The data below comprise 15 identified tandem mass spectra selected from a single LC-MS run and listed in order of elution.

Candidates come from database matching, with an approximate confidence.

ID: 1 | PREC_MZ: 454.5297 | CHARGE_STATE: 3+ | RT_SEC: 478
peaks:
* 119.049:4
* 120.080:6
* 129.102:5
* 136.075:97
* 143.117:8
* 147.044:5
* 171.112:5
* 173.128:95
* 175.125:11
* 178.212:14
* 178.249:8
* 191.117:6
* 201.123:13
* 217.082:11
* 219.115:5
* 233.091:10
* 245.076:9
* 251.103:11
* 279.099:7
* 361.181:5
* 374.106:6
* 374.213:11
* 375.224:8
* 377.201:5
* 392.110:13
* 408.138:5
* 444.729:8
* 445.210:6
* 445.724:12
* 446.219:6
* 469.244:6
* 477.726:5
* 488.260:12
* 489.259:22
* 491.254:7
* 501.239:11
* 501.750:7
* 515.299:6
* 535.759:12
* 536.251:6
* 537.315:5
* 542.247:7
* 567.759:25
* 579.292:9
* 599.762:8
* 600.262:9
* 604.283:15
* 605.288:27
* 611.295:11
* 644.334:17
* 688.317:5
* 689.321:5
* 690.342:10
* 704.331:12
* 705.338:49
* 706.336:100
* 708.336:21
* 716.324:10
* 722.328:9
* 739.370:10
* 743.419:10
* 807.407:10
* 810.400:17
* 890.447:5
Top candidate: YDEM[+15.9949]VEEM[+15.9949]RK
Certainty: confident
Share of listed intensity explained: 26%
Bonds covered: 6 of 9
Ion assignments: 579.292: y4 | 708.336: y5 | 807.407: y6 | 477.726: y7^2+ | 542.247: y8^2+ | 599.762: y9^2+ | 279.099: b2 | 408.138: b3 | 129.102: y1-H2O | 515.299: y4-CH4SO | 890.447: y7-CH4SO | 445.724: y7-CH4SO^2+ | 567.759: y9-CH4SO^2+ | 251.103: a2 | 136.075: imm Y | 600.262: y9^2+ M+1

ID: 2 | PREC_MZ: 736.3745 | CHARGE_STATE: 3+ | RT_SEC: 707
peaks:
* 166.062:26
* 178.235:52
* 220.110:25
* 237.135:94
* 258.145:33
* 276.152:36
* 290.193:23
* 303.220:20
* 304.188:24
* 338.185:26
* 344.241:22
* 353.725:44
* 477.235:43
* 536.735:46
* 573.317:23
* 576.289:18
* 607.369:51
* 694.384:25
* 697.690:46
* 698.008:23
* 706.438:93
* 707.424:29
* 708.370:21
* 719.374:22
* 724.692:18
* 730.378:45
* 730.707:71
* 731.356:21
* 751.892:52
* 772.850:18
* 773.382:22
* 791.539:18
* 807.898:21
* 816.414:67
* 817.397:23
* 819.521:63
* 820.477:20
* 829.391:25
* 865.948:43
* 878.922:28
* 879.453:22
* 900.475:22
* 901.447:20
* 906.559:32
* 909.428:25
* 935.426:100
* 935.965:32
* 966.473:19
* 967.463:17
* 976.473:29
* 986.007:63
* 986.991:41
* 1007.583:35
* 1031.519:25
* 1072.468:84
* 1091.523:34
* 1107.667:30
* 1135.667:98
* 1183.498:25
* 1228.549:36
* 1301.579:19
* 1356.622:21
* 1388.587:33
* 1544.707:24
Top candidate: RVHTIVISTQHDDEVSNEK
Certainty: confident
Share of listed intensity explained: 57%
Bonds covered: 12 of 18
Ion assignments: 276.152: y2 | 477.235: y4 | 576.289: y5 | 1072.468: y9 | 536.735: y9^2+ | 1301.579: y11 | 1388.587: y12 | 976.473: y17^2+ | 607.369: b5 | 304.188: b5^2+ | 706.438: b6 | 353.725: b6^2+ | 819.521: b7 | 906.559: b8 | 1007.583: b9 | 1135.667: b10 | 694.384: b12^2+ | 751.892: b13^2+ | 816.414: b14^2+ | 865.948: b15^2+ | 966.473: b17^2+ | 258.145: y2-H2O | 1183.498: y10-NH3 | 967.463: y17-H2O^2+ | 807.898: b14-NH3^2+ | 1107.667: a10 | 730.378: precursor-H2O^3+ | 730.707: precursor-NH3^3+ | 237.135: internal VH | 338.185: internal VHT

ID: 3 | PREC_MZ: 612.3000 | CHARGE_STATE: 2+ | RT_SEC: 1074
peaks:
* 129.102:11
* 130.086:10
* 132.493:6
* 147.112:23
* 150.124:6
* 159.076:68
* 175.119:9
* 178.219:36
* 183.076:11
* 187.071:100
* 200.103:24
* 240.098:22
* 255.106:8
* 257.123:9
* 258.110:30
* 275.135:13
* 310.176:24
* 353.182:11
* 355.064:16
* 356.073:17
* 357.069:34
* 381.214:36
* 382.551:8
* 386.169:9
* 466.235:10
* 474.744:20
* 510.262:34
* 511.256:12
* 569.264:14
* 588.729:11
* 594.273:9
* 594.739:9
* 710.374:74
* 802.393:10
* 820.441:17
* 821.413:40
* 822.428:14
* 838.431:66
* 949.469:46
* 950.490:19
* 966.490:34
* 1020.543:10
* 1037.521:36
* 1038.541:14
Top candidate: DAAQQSLEAYK
Certainty: confident
Share of listed intensity explained: 69%
Bonds covered: 8 of 10
Ion assignments: 147.112: y1 | 310.176: y2 | 381.214: y3 | 510.262: y4 | 710.374: y6 | 838.431: y7 | 966.490: y8 | 1037.521: y9 | 187.071: b2 | 258.110: b3 | 386.169: b4 | 129.102: y1-H2O | 130.086: y1-NH3 | 821.413: y7-NH3 | 949.469: y8-NH3 | 474.744: y8-H2O^2+ | 240.098: b3-H2O | 159.076: a2 | 200.103: internal AQ | 257.123: internal QQ

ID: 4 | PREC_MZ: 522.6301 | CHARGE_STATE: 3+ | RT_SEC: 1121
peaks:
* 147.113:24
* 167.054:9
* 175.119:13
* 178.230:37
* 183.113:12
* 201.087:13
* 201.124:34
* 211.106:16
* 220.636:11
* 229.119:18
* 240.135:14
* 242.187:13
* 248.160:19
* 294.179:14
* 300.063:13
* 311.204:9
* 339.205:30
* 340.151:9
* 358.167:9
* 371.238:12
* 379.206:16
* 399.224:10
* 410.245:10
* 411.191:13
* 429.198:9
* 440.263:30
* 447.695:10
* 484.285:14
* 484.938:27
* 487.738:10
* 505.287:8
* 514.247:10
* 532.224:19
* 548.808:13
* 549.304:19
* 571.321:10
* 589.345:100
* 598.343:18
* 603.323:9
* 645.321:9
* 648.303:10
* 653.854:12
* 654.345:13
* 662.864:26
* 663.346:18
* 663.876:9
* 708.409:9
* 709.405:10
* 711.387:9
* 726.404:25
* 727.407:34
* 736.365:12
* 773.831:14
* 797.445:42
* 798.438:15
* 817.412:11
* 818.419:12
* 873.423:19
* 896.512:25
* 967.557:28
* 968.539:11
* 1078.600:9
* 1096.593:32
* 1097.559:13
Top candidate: LKEVEAVAHPIMTK
Certainty: confident
Share of listed intensity explained: 46%
Bonds covered: 12 of 13
Ion assignments: 147.113: y1 | 248.160: y2 | 379.206: y3 | 589.345: y5 | 726.404: y6 | 797.445: y7 | 399.224: y7^2+ | 896.512: y8 | 967.557: y9 | 484.285: y9^2+ | 1096.593: y10 | 548.808: y10^2+ | 598.343: y11^2+ | 662.864: y12^2+ | 484.938: y13^3+ | 242.187: b2 | 371.238: b3 | 571.321: y5-H2O | 1078.600: y10-H2O | 653.854: y12-H2O^2+ | 654.345: y12-NH3^2+ | 340.151: internal EVE-H2O | 358.167: internal EVE

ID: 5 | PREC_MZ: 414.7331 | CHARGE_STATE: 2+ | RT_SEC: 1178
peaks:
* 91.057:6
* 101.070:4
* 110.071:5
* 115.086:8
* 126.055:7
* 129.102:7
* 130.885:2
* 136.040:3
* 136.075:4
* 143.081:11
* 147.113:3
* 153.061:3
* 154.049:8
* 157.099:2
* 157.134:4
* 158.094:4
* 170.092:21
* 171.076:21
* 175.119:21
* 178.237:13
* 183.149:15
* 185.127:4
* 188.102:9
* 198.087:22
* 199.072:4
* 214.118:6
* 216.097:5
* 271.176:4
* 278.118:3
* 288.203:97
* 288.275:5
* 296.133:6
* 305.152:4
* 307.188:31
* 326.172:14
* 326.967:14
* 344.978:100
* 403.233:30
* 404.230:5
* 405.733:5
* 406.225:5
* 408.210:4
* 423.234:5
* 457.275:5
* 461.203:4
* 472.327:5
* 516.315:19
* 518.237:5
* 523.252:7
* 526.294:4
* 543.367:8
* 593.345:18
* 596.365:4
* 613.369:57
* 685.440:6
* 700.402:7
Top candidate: QSPIDLR
Certainty: confident
Share of listed intensity explained: 49%
Bonds covered: 6 of 6
Ion assignments: 175.119: y1 | 288.203: y2 | 403.233: y3 | 516.315: y4 | 613.369: y5 | 307.188: y5^2+ | 700.402: y6 | 216.097: b2 | 158.094: y1-NH3 | 271.176: y2-NH3 | 198.087: b2-H2O | 199.072: b2-NH3 | 523.252: b5-H2O | 101.070: a1 | 188.102: a2 | 405.733: precursor-H2O^2+ | 406.225: precursor-NH3^2+ | 326.172: internal PID

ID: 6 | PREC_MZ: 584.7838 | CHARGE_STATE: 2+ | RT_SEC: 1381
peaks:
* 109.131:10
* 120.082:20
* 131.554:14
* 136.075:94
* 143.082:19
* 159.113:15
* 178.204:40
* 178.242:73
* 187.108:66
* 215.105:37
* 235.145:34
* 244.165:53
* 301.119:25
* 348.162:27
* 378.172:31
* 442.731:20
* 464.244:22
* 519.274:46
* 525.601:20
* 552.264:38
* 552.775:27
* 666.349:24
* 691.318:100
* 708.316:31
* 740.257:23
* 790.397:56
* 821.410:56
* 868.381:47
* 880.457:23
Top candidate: M[+15.9949]SIIEDGYPK
Certainty: probable
Share of listed intensity explained: 26%
Bonds covered: 4 of 9
Source protein: Uncharacterized protein (I4F81_011762, A0ACC3CG76)
Location: 457-466
Ion assignments: 244.165: y2 | 464.244: y4 | 708.316: y6 | 821.410: y7 | 348.162: b3 | 136.075: imm Y

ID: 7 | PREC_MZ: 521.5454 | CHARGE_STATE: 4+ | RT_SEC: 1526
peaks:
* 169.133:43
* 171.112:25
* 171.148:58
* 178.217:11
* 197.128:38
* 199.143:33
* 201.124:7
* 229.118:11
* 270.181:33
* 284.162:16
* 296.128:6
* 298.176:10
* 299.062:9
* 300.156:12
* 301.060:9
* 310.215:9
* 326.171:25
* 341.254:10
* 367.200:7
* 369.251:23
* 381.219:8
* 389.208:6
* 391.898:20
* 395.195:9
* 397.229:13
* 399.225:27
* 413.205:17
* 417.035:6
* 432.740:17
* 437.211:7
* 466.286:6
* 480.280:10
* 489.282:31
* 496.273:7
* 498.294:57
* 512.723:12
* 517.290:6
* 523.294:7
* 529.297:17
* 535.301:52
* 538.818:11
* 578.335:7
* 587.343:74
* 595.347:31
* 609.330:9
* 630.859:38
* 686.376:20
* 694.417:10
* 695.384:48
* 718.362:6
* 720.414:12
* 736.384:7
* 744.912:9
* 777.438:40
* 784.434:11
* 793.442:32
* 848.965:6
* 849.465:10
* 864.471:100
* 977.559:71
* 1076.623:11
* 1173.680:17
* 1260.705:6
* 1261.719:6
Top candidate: VVAVEPVESPVLSGGKPGPHK
Certainty: confident
Share of listed intensity explained: 89%
Bonds covered: 14 of 20
Ion assignments: 535.301: y5 | 720.414: y7 | 777.438: y8 | 864.471: y9 | 432.740: y9^2+ | 977.559: y10 | 489.282: y10^2+ | 1076.623: y11 | 538.818: y11^2+ | 1173.680: y12 | 587.343: y12^2+ | 391.898: y12^3+ | 1260.705: y13 | 630.859: y13^2+ | 695.384: y14^2+ | 744.912: y15^2+ | 793.442: y16^2+ | 529.297: y16^3+ | 199.143: b2 | 270.181: b3 | 369.251: b4 | 498.294: b5 | 595.347: b6 | 694.417: b7 | 578.335: y12-H2O^2+ | 686.376: y14-H2O^2+ | 784.434: y16-H2O^2+ | 848.965: y17-H2O^2+ | 480.280: b5-H2O | 171.148: a2 | 341.254: a4 | 517.290: precursor-NH3^4+ | 169.133: internal PV-CO | 171.112: internal VA | 197.128: internal PV | 201.124: internal LS | 229.118: internal VE | 284.162: internal SPV | 300.156: internal AVE | 310.215: internal PVL | 326.171: internal VEP | 399.225: internal VAVE | 413.205: internal PVES | 609.330: internal PVESPV | 849.465: y17-H2O^2+ M+1 | 1261.719: y13 M+1

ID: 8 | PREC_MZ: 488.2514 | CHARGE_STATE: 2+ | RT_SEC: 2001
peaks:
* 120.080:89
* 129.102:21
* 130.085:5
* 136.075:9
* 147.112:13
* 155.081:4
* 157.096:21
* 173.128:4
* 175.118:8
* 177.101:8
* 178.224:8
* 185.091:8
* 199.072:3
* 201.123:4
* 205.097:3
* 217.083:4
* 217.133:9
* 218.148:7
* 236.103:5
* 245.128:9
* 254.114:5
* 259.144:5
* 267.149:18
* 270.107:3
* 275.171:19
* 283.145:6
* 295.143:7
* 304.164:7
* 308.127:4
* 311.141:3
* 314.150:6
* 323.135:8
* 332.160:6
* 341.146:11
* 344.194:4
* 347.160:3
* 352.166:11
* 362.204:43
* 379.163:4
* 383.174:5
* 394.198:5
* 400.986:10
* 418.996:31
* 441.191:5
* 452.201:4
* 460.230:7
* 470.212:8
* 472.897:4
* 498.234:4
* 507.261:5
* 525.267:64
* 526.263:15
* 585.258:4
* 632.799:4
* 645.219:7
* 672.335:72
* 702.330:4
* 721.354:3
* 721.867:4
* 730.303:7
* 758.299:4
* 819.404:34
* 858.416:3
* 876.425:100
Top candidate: VGFFYSGAK
Certainty: confident
Share of listed intensity explained: 70%
Bonds covered: 8 of 8
Source protein: Uncharacterized protein (I4F81_000445, A0ACC3BJA7)
Location: 124-132
Ion assignments: 147.112: y1 | 218.148: y2 | 275.171: y3 | 362.204: y4 | 525.267: y5 | 672.335: y6 | 819.404: y7 | 876.425: y8 | 157.096: b2 | 304.164: b3 | 130.085: y1-NH3 | 201.123: y2-NH3 | 344.194: y4-H2O | 507.261: y5-H2O | 858.416: y8-H2O | 129.102: a2 | 177.101: internal GF-CO | 205.097: internal GF | 267.149: internal FF-CO | 283.145: internal FY-CO | 295.143: internal FF | 311.141: internal FY | 352.166: internal GFF | 379.163: internal YSGA | 120.080: imm F | 136.075: imm Y

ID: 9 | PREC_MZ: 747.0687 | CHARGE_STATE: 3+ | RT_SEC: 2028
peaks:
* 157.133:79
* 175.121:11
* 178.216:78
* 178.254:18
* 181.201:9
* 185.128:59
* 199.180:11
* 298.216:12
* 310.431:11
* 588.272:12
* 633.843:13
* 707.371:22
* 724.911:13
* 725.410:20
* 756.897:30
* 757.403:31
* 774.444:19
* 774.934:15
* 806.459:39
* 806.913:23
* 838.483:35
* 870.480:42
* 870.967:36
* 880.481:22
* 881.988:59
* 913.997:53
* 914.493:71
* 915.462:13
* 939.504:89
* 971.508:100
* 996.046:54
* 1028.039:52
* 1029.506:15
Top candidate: ALLDSGAVVM[+15.9949]TERPVQPLNGR
Certainty: probable
Share of listed intensity explained: 69%
Bonds covered: 8 of 20
Source protein: carbonic anhydrase (A0A075WWF4)
Location: 248-268
Ion assignments: 175.121: y1 | 633.843: y11^2+ | 707.371: y12^2+ | 756.897: y13^2+ | 870.480: y16^2+ | 913.997: y17^2+ | 971.508: y18^2+ | 1028.039: y19^2+ | 185.128: b2 | 298.216: b3 | 724.911: y13-CH4SO^2+ | 881.988: y17-CH4SO^2+ | 939.504: y18-CH4SO^2+ | 996.046: y19-CH4SO^2+ | 157.133: a2 | 725.410: y13-CH4SO^2+ M+1 | 757.403: y13^2+ M+1 | 914.493: y17^2+ M+1

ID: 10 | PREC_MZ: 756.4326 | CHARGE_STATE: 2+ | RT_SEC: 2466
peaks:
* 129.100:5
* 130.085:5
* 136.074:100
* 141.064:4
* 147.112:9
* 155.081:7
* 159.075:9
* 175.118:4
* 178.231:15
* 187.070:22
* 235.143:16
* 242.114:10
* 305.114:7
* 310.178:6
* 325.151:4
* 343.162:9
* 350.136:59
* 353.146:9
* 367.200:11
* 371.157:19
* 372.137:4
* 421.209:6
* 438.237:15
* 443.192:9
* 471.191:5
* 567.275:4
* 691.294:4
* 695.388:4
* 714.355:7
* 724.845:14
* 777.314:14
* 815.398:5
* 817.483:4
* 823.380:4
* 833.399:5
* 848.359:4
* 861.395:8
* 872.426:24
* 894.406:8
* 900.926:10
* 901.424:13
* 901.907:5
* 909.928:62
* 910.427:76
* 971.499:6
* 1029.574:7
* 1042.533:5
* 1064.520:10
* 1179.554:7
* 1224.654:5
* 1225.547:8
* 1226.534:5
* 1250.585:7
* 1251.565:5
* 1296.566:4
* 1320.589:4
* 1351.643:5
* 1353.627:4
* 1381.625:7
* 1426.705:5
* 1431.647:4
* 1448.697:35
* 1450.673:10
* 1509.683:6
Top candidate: VNIRPDEISSIIR
Certainty: probable
Share of listed intensity explained: 4%
Bonds covered: 4 of 12
Ion assignments: 175.118: y1 | 817.483: y7 | 1029.574: y9 | 695.388: b6 | 1224.654: b11 | 310.178: b3-NH3

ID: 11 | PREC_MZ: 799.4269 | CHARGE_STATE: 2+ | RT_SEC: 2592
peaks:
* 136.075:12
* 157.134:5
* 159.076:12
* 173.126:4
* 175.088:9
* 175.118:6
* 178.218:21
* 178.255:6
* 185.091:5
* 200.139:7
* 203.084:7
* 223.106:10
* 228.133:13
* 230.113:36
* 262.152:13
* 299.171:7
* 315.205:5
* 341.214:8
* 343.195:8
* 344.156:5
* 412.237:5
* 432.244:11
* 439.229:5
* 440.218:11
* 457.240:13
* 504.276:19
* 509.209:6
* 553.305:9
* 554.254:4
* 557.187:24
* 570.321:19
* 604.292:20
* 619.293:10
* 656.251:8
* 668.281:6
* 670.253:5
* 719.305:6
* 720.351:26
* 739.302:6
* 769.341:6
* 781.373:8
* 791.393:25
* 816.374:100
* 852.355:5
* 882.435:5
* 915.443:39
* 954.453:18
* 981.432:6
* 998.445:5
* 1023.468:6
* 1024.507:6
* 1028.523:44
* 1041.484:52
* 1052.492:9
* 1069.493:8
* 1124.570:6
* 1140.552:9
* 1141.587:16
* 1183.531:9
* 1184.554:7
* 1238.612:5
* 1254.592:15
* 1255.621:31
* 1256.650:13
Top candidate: SAAINIIVPDGDGDIK
Certainty: confident
Share of listed intensity explained: 41%
Bonds covered: 9 of 15
Source protein: Uncharacterized protein (I4F81_000051, A0ACC3BIS4)
Location: 204-219
Ion assignments: 432.244: y4 | 604.292: y6 | 816.374: y8 | 915.443: y9 | 1028.523: y10 | 159.076: b2 | 230.113: b3 | 343.195: b4 | 457.240: b5 | 570.321: b6 | 1124.570: y11-NH3 | 1238.612: y12-NH3 | 439.229: b5-H2O | 440.218: b5-NH3 | 200.139: internal IN-CO | 228.133: internal IN | 299.171: internal AIN

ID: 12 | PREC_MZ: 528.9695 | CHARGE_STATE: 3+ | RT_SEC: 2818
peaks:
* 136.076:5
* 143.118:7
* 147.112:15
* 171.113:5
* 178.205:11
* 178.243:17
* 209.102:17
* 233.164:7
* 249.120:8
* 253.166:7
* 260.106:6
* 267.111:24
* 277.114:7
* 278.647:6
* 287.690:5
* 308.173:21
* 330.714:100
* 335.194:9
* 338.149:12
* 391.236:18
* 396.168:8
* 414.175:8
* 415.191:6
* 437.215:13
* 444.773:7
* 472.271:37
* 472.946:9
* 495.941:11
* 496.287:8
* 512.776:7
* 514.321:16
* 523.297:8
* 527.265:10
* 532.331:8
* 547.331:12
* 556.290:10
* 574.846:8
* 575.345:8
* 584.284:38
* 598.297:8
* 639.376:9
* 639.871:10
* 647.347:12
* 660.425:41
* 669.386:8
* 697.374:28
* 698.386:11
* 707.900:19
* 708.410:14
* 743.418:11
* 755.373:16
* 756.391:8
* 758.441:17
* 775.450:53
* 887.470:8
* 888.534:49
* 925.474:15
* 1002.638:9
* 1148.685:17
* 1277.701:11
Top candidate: VAHEFILDLRPFK
Certainty: confident
Share of listed intensity explained: 67%
Bonds covered: 11 of 12
Source protein: Uncharacterized protein (I4F81_010392, A0ACC3CCR9)
Location: 854-866
Ion assignments: 147.112: y1 | 391.236: y3 | 547.331: y4 | 660.425: y5 | 330.714: y5^2+ | 775.450: y6 | 888.534: y7 | 444.773: y7^2+ | 1148.685: y9 | 574.846: y9^2+ | 639.376: y10^2+ | 707.900: y11^2+ | 472.271: y11^3+ | 743.418: y12^2+ | 171.113: b2 | 308.173: b3 | 437.215: b4 | 584.284: b5 | 697.374: b6 | 925.474: b8 | 143.118: a2 | 556.290: a5 | 523.297: precursor-NH3^3+ | 209.102: internal AH | 267.111: internal HE | 338.149: internal AHE | 527.265: internal HEFI | 575.345: y9^2+ M+1

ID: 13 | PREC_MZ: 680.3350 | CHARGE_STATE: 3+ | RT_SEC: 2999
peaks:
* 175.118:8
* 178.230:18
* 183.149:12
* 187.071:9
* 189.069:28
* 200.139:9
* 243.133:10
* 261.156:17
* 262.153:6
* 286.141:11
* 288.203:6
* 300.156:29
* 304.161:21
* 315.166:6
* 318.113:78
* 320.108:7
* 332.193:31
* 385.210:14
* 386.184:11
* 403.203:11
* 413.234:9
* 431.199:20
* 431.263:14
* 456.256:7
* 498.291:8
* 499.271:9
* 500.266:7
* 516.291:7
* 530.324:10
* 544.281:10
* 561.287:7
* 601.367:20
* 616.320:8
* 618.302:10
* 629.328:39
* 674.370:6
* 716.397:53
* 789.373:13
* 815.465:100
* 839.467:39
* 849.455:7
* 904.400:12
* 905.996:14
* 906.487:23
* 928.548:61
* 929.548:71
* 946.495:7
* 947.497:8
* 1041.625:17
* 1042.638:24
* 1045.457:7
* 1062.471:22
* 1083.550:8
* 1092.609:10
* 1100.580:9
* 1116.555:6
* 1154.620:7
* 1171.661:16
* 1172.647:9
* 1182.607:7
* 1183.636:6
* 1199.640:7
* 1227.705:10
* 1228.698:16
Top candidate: SSTFITQLVSADGNGPAMSR
Certainty: probable
Share of listed intensity explained: 8%
Bonds covered: 7 of 19
Source protein: Uncharacterized protein (I4F81_005478, A0ACC3BZK3)
Location: 648-667
Ion assignments: 175.118: y1 | 262.153: y2 | 561.287: y5 | 618.302: y6 | 789.373: y8 | 904.400: y9 | 1062.471: y11 | 386.184: y8-H2O^2+

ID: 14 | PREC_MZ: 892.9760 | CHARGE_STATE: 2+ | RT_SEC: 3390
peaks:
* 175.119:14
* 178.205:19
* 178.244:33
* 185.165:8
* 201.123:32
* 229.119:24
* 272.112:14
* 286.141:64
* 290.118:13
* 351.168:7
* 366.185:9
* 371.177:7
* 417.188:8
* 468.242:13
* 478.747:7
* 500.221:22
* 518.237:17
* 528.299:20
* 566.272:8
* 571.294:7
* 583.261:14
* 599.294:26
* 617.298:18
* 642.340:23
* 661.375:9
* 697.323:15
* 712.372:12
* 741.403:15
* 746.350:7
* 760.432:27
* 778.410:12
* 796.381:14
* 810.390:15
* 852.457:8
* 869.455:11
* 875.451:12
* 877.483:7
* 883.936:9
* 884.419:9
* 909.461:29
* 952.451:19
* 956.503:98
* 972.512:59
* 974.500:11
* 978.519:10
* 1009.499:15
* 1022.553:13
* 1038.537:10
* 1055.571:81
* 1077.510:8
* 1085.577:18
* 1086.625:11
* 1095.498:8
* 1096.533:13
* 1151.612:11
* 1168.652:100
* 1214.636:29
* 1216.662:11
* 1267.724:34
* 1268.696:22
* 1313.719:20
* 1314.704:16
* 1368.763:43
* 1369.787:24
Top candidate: DLGMTVLVSQVNHMIK
Certainty: confident
Share of listed intensity explained: 51%
Bonds covered: 10 of 15
Ion assignments: 528.299: y4 | 642.340: y5 | 741.403: y6 | 956.503: y8 | 478.747: y8^2+ | 1055.571: y9 | 1168.652: y10 | 1267.724: y11 | 1368.763: y12 | 229.119: b2 | 286.141: b3 | 417.188: b4 | 518.237: b5 | 617.298: b6 | 1038.537: y9-NH3 | 1151.612: y10-NH3 | 500.221: b5-H2O | 599.294: b6-H2O | 712.372: b7-H2O | 201.123: a2 | 290.118: internal GMT

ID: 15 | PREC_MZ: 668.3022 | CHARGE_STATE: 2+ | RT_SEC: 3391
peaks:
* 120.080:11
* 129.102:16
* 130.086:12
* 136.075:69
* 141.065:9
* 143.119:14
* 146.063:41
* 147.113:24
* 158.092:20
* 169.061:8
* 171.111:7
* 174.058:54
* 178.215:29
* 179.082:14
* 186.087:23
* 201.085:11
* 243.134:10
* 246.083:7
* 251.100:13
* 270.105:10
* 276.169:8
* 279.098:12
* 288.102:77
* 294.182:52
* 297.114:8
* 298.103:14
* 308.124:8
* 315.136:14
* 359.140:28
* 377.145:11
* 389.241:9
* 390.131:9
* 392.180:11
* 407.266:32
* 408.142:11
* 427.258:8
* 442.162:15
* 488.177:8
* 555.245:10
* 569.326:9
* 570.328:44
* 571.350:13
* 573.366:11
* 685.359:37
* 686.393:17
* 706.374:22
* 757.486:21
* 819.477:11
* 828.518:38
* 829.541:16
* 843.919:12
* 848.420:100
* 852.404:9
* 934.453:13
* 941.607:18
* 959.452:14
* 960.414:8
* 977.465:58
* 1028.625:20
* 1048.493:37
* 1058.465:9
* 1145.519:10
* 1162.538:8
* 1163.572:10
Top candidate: [+42.0106]-MNAEYDYLFK
Certainty: confident
Share of listed intensity explained: 66%
Bonds covered: 9 of 9
Source protein: Uncharacterized protein (I4F81_006100, A0ACC3C0A0)
Location: 1-10
Ion assignments: 147.113: y1 | 294.182: y2 | 407.266: y3 | 570.328: y4 | 685.359: y5 | 848.420: y6 | 977.465: y7 | 1048.493: y8 | 1162.538: y9 | 174.058: b1 | 288.102: b2 | 359.140: b3 | 488.177: b4 | 129.102: y1-H2O | 130.086: y1-NH3 | 276.169: y2-H2O | 959.452: y7-H2O | 1145.519: y9-NH3 | 146.063: a1 | 158.092: internal NA-CO | 186.087: internal NA | 201.085: internal AE | 279.098: internal YD | 390.131: internal EYD-H2O | 392.180: internal DYL | 408.142: internal EYD | 442.162: internal YDY | 555.245: internal YDYL | 120.080: imm F | 136.075: imm Y

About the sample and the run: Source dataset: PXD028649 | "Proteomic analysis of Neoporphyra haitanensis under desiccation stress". Sample source (organism): Pyropia haitanensis. enzyme=trypsin. Instrument used: Orbitrap Fusion Lumos. Fragmentation used: HCD.